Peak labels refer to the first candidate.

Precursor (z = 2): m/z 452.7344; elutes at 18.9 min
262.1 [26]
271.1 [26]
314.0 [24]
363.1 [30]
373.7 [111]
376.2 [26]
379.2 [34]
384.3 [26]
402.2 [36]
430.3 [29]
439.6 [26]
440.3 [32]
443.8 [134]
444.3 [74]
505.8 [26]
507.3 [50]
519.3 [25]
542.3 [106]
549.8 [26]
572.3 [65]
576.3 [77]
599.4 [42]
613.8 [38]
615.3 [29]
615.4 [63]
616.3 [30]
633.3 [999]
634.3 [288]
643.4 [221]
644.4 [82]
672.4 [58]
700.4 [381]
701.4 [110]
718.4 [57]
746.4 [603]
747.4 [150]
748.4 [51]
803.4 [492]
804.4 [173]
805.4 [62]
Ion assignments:
262.1 → y2
576.3 → y5
633.3 → y6
746.4 → y7
373.7 → y7++
803.4 → y8
572.3 → b6
643.4 → b7
700.4 → b8
672.4 → a8
443.8 → prec-H2O++
634.3 → y6 isotope
644.4 → b7 isotope
701.4 → b8 isotope
747.4 → y7 isotope
804.4 → y8 isotope
Suggested sequence: TGLGRSAGW
Chance of being right: 99%
Modified residues: none
Precursor mass error: -2.2 ppm
Intensity explained: 80%
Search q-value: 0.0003
Peptide ends: one end was not made by the enzyme

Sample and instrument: The sample comes from Homo sapiens. Conditions of this sample: material: neural retina; clinical group: healthy (no visual impairment). Digest: chymotrypsin. Instrument used: timsTOF Pro 2. The fragment scans are low resolution (about ±0.5 m/z).